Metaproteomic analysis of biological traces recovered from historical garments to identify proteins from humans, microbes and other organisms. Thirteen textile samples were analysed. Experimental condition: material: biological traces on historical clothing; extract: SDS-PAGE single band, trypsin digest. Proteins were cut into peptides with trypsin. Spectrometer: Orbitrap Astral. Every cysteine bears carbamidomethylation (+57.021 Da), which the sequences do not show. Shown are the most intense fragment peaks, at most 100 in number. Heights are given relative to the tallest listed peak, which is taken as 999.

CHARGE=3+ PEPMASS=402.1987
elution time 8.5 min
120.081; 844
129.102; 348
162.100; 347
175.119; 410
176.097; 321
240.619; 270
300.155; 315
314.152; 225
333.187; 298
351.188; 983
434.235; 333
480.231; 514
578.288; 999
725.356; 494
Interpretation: RGHEFGSTTGR, very strong
Modifications: none
Precursor mass error: -0.2 ppm
Share of listed intensity explained: 85%
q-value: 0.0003
Observed mass: 1203.574 Da
Stretches of unproven order: R1-H3, G6-S7, T9-G10
Annotated peaks:
175.119,y1
333.187,y3
434.235,y4
578.288,y6
725.356,y7
351.188,b3
176.097,b3++
480.231,b4
240.619,b4++
314.152,b5++
120.081,immonium F